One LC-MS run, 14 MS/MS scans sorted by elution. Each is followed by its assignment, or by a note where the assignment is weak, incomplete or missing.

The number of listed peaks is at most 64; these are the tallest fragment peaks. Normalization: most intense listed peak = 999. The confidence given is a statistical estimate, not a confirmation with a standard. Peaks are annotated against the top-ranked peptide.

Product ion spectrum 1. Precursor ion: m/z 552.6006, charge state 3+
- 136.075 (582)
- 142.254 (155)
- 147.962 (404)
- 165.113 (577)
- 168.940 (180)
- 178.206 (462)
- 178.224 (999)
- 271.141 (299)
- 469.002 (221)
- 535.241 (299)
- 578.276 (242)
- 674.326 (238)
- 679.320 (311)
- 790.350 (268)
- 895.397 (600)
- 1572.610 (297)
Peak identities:
| m/z | ion |
|---|---|
| 578.276 | y5 |
| 679.320 | y6 +T |
| 895.397 | y8 +TD |
| 674.326 | y11-17^2 |
| 136.075 | Imm-Y |
Top candidate: YQQVK[GG]TDTSQESK - 90%
Modifications: a diglycine remnant of ubiquitin on K5
Monoisotopic mass: 1654.7798 Da
Explained intensity: 32%
Species: Homo sapiens
Neutral mass: 1654.780 Da

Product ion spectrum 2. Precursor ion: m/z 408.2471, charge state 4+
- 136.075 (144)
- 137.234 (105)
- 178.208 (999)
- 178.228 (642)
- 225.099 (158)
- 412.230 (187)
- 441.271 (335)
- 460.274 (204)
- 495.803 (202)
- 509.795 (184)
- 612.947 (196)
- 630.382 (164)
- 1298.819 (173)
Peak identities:
| m/z | ion |
|---|---|
| 441.271 | b7^2 |
| 509.795 | b8^2 +H |
| 630.382 | b10^2 +IK |
Top candidate: RINVRIEHIKHSK - 90%
Modifications: none
Monoisotopic mass: 1628.9587 Da
Explained intensity: 18%
Species: Homo sapiens
Neutral mass: 1628.959 Da

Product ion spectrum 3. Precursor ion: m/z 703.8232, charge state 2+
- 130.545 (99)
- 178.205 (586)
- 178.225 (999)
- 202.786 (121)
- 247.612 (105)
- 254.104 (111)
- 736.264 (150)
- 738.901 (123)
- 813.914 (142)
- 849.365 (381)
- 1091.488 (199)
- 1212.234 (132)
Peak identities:
| m/z | ion |
|---|---|
| 736.264 | y6 |
| 849.365 | y7 +L |
| 1091.488 | y8 +K[GG] |
Top candidate: DSIK[GG]LDDDSER - 90%
Modifications: a diglycine remnant of ubiquitin on K4
Monoisotopic mass: 1405.6321 Da
Explained intensity: 23%
Species: Homo sapiens
Neutral mass: 1405.632 Da

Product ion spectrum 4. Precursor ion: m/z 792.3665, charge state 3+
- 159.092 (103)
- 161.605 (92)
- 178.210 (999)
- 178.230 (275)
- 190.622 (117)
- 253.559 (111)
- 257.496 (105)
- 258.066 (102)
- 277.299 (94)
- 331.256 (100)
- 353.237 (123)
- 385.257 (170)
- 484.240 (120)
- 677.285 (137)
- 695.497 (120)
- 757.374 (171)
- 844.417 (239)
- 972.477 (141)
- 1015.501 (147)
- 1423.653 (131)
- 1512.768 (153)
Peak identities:
| m/z | ion |
|---|---|
| 385.257 | y3 +PLR |
| 844.417 | y7 |
| 972.477 | y8 +Q |
| 159.092 | Imm-W |
Top candidate: WC[Carbamidomethyl]DC[Carbamidomethyl]KLPNSK[GG]QSQDEPLR - 80%; else WC[Carbamidomethyl]DC[Carbamidomethyl]K[GG]LPNSKQSQDEPLR - 5%
The fragments leave the site open.
Species: Homo sapiens
Neutral mass: 2374.078 Da

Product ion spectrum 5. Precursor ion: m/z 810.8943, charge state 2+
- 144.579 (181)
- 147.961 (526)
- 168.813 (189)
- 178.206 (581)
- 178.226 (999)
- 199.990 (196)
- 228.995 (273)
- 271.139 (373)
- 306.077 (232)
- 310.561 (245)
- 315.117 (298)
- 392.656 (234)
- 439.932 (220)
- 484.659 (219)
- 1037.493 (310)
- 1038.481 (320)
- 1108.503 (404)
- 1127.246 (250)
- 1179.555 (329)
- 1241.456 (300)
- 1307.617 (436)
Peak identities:
| m/z | ion |
|---|---|
| 1037.493 | y8 |
| 1108.503 | y9 +A |
| 1179.555 | y10 +A |
| 1307.617 | y11 +Q |
| 271.139 | int QAA |
Top candidate: AK[GG]QAATMSEVEWR - 90%
Modifications: a diglycine remnant of ubiquitin on K2
Monoisotopic mass: 1619.7726 Da
Explained intensity: 26%
Species: Homo sapiens
Neutral mass: 1619.774 Da

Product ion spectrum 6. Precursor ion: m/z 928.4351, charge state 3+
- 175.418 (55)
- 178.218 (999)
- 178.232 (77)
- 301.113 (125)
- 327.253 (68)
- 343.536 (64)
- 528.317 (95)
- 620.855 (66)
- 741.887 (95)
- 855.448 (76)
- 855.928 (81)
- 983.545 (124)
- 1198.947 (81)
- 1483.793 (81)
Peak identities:
| m/z | ion |
|---|---|
| 528.317 | y5 |
| 983.545 | y10 |
| 741.887 | y13^2 +PK[GG]C[Carbamidomethyl] |
| 301.113 | b3 +DGQ |
Top candidate: DGQVQC[Carbamidomethyl]LNC[Carbamidomethyl]PEPK[GG]C[Carbamidomethyl]PSVATPGQVK - 60%; else none of these - 40%
Neutral mass: 2782.283 Da

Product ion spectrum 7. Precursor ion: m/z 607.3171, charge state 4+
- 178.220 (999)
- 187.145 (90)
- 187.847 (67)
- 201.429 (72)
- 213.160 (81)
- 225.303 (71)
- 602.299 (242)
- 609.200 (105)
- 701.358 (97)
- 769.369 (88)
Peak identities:
| m/z | ion |
|---|---|
| 602.299 | y5 |
| 701.358 | y6 +V |
| 213.160 | b2 +VL |
Top candidate: VLSAK[GG]HNLFAAGDSSIVPDGWK - 60%; else none of these - 40%
Neutral mass: 2425.239 Da

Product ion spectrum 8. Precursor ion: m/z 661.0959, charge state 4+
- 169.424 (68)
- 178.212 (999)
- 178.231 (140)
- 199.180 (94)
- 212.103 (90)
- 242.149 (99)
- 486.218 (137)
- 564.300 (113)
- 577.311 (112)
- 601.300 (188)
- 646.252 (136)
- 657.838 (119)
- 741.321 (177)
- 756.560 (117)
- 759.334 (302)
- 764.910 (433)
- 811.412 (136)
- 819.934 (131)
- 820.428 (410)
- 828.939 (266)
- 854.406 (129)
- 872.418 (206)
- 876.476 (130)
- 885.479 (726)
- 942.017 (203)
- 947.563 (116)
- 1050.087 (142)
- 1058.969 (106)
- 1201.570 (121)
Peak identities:
| m/z | ion |
|---|---|
| 564.300 | y5 |
| 601.300 | y10^2 |
| 657.838 | y11^2 +L |
| 764.910 | y13^2 +TL |
| 828.939 | y14^2 +Q |
| 885.479 | y15^2 +L |
| 942.017 | y16^2 +I |
| 242.149 | b2 +QL |
| 486.218 | b4 +ED |
| 646.252 | b5 +C[Carbamidomethyl] |
| 759.334 | b6 +L |
| 872.418 | b7 +I |
| 819.934 | y14-18^2 |
| 820.428 | y14-17^2 |
| 876.476 | y15-18^2 |
| 741.321 | b6-18 |
| 854.406 | b7-18 |
Top candidate: QLEDC[Carbamidomethyl]LILQTLLHSK[GG]GNTQTSK - 85%; else none of these - 15%
Modifications: carbamidomethylation on C5 and a diglycine remnant of ubiquitin on K15
Monoisotopic mass: 2640.3541 Da
Explained intensity: 64%
Species: Homo sapiens
Neutral mass: 2640.354 Da

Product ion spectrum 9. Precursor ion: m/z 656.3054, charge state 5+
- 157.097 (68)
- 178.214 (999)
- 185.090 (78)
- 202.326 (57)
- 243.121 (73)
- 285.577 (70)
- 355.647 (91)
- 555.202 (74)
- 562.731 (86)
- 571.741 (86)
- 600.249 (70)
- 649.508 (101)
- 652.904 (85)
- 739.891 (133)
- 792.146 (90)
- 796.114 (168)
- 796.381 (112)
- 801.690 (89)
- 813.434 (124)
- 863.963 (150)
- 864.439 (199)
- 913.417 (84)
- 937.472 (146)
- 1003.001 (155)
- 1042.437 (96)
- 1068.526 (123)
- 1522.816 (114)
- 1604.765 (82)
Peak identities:
| m/z | ion |
|---|---|
| 739.891 | y12^2 |
| 813.434 | y13^2 +F |
| 863.963 | y14^2 +T |
| 937.472 | y15^2 +F |
| 1003.001 | y16^2 +M |
| 1068.526 | y17^2 +M |
| 185.090 | b2 +PS |
| 355.647 | b6^2 |
| 571.741 | b10^2 |
| 562.731 | b10-18^2 |
| 157.097 | a2 |
| 652.904 | precursor-17^5 |
Top candidate: PSQMEHAMETMMFTFHKFAGDKGYLTK[GG] - 45%; else PSQMEHAMETMMFTFHK[GG]FAGDKGYLTK - 30%; else PSQMEHAMETMMFTFHKFAGDK[GG]GYLTK - 10%
The fragments leave the site open.
Species: Homo sapiens
Neutral mass: 3276.491 Da

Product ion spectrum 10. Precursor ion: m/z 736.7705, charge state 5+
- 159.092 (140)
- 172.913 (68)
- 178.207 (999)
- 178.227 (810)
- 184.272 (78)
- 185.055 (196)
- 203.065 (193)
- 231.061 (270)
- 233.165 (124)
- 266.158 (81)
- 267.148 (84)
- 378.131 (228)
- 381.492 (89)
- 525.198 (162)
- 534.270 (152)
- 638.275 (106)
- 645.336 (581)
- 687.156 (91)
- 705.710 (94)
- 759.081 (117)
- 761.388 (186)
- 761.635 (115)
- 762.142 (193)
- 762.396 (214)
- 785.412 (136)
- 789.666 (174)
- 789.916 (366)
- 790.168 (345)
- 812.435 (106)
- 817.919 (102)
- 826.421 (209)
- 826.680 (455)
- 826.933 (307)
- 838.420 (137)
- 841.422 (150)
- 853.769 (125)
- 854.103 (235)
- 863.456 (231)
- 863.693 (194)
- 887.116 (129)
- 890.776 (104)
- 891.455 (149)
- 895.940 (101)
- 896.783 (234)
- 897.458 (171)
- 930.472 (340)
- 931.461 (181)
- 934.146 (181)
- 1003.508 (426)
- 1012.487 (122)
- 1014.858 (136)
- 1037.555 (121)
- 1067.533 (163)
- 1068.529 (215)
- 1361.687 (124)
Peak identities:
| m/z | ion |
|---|---|
| 645.336 | y5 |
| 930.472 | y8 +GLD |
| 1067.533 | y9 +H |
| 534.270 | y9^2 |
| 897.458 | y16^2 |
| 1003.508 | y18^2 +PD |
| 934.146 | y24^3 |
| 1014.858 | y25^3 +K[GG] |
| 231.061 | b2 +DD |
| 378.131 | b3 +F |
| 525.198 | b4 +F |
| 638.275 | b5 +I |
| 203.065 | a2 |
| 159.092 | Imm-W |
| 1068.529 | y9 isotope |
Top candidate: DDFFIK[GG]IETWHKPDLGTLENVHGLDPNTWK - 65%; else DDFFIKIETWHK[GG]PDLGTLENVHGLDPNTWK - 25%
The fragments leave the site open.
Species: Homo sapiens
Neutral mass: 3678.816 Da

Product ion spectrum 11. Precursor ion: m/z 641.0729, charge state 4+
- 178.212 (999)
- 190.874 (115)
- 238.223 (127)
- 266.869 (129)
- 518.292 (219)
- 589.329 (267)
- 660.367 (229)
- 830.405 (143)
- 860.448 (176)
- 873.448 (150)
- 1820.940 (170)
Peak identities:
| m/z | ion |
|---|---|
| 518.292 | y4 |
| 589.329 | y5 +A |
| 660.367 | y6 +A |
| 860.448 | y8 +EA |
Top candidate: KNLDVMK[GG]EAMVQAEEAAAEITR - 30%; else K[GG]NLDVMKEAMVQAEEAAAEITR - 25%; else none of these - 45%
The fragments leave the site open.
Neutral mass: 2560.262 Da

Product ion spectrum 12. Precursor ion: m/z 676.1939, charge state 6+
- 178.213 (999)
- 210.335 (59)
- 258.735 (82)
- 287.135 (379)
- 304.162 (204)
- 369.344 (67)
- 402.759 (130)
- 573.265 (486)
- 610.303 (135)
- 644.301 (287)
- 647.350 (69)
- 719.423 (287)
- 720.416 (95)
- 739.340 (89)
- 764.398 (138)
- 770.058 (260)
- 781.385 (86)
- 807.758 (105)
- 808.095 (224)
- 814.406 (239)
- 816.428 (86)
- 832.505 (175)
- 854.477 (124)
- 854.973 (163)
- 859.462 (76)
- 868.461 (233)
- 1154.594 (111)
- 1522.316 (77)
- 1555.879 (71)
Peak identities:
| m/z | ion |
|---|---|
| 304.162 | y2 +ER |
| 573.265 | y5 +PGD |
| 287.135 | y5^2 |
| 644.301 | y6 +A |
| 814.406 | y8 +GI |
| 610.303 | y10^2 +YK[GG] |
| 816.428 | y14^2 |
| 719.423 | b7 |
| 832.505 | b8 +L |
| 1154.594 | b22^2 |
| 770.058 | b22^3 |
| 807.758 | b23^3 +L |
| 808.095 | b23^3 isotope |
Top candidate: AGLLHNILPSQSTDLHHSVGTELLSLVYK[GG]GIAPGDER - 90%
Modifications: a diglycine remnant of ubiquitin on K29
Monoisotopic mass: 4051.1127 Da
Explained intensity: 54%
Species: Homo sapiens
Neutral mass: 4051.120 Da

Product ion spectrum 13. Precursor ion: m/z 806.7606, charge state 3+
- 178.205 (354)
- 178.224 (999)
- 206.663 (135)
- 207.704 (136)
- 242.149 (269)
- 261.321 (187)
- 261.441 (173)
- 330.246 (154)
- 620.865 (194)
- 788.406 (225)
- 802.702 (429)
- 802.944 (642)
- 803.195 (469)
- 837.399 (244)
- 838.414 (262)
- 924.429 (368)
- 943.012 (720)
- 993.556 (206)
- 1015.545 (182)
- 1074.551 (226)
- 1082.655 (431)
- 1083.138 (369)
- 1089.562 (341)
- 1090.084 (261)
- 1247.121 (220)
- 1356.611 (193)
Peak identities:
| m/z | ion |
|---|---|
| 1074.551 | y8 |
| 788.406 | y12^2 |
| 943.012 | y15^2 +PLV |
| 242.149 | b2 +QL |
Top candidate: QLYEPLVM[Oxidation]QLIHWFTNNKK - 60%; else none of these - 40%
Neutral mass: 2417.260 Da

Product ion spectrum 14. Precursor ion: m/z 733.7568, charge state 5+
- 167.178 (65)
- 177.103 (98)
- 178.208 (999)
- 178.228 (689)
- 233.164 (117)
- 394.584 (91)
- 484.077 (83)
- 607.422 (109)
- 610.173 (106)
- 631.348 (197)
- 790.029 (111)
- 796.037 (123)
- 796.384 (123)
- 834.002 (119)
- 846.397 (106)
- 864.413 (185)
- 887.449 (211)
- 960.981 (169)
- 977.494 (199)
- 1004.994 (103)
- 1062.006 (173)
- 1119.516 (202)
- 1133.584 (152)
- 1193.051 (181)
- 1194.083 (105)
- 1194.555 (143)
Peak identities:
| m/z | ion |
|---|---|
| 631.348 | y6 |
| 887.449 | y15^2 |
| 960.981 | y16^2 +F |
| 1062.006 | y18^2 +DS |
| 1119.516 | y19^2 +D |
| 1193.051 | y20^2 +F |
| 864.413 | b8 |
| 977.494 | b9 +I |
| 1133.584 | b11 +VG |
| 846.397 | b8-18 |
| 233.164 | a2 |
Top candidate: FISDKDASIVGFFDDSFSEAHSEFLK[GG]AASNLR - 90%
Modifications: a diglycine remnant of ubiquitin on K26
Monoisotopic mass: 3663.7482 Da
Explained intensity: 38%
Species: Homo sapiens
Neutral mass: 3663.748 Da

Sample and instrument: The analysed material came from Homo sapiens. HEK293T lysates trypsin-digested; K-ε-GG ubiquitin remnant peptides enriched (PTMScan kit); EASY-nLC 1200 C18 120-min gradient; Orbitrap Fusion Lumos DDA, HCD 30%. Sample details: strain: HEK293T; material: cells; genotype: mysterin RING finger and RZ finger mutant (H4014N/H4509A) overexpression; extract: K-ε-GG ubiquitin remnant peptide enrichment. The digesting enzyme was trypsin. Instrument: Orbitrap Fusion Lumos (fragmentation by HCD).